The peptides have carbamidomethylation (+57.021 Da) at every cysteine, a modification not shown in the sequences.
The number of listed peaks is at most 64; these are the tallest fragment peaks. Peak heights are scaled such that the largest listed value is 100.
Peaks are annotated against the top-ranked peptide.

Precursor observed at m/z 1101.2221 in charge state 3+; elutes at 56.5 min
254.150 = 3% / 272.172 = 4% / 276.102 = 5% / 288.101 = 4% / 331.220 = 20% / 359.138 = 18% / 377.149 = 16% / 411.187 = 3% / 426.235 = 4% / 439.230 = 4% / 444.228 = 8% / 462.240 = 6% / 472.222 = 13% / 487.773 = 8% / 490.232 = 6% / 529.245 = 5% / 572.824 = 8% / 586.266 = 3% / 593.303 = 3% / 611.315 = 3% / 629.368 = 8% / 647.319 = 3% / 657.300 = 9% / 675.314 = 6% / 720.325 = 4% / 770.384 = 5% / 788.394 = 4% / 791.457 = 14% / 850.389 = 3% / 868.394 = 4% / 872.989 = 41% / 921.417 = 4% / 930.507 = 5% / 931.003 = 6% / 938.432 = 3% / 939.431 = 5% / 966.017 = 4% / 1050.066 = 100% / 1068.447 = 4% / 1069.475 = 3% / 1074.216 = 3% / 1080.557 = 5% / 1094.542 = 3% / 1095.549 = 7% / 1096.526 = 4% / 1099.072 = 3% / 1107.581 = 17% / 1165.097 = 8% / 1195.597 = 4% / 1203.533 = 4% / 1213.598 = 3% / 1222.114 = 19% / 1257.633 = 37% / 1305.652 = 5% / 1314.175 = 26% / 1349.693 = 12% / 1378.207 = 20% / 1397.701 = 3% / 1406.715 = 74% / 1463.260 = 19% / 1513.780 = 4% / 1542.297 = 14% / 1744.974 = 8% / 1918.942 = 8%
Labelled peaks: 276.102 b3+; 331.220 y2+; 359.138 b4-H2O+; 377.149 b4+; 426.235 b5-CH4SO+; 462.240 a5+; 472.222 b5-H2O+; 487.773 y9++; 490.232 b5+; 529.245 b6-H2O+; 572.824 y11++; 586.266 b7-H2O+; 611.315 b8-CH4SO+; 629.368 y12++; 647.319 a8+; 657.300 b8-H2O+; 675.314 b8+; 770.384 b9-H2O+; 788.394 b9+; 791.457 y16++; 872.989 y17++; 930.507 y18++; 931.003 y18++ isotope; 966.017 y19++; 1050.066 y21++; 1095.549 p-NH3+++; 1099.072 y22-NH3++; 1107.581 y22++; 1165.097 y23++; 1203.533 b13+; 1213.598 y24-NH3++; 1222.114 y24++; 1257.633 y25++; 1305.652 y26-NH3++; 1314.175 y26++; 1349.693 y27++; 1378.207 y28++; 1397.701 y29-H2O++; 1406.715 y29++; 1463.260 y30++; 1513.780 y31++; 1542.297 y32++; 1744.974 y17+
Best match: AM(+15.99)GTIGGALANDDPAADYPAGVLGLGATVVTDRR (0.99)
Molecular formula: C140H229N41O49S
Theoretical neutral mass: 3300.6409 Da
Precursor mass error: +1.1 ppm
Share of listed intensity explained: 88%
From protein: Carbon monoxide dehydrogenase homolog, medium chain (coxM1, Q0KEI4)
Location: 105-138
Protein's organism: Cupriavidus necator

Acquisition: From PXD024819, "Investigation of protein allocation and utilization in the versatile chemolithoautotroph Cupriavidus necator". Organism(s): Cupriavidus necator H16. Experimental condition: strain: H16 (DSM 428); genome: GCA_000009285.2; material: whole cells; setting: chemostat steady state; medium: minimal medium, ammonium limitation (fructose carbon source); dilution rate: 0.25 per hour. Protease used: trypsin. The measurements used Q Exactive HF as the mass spectrometer and HCD for fragmentation.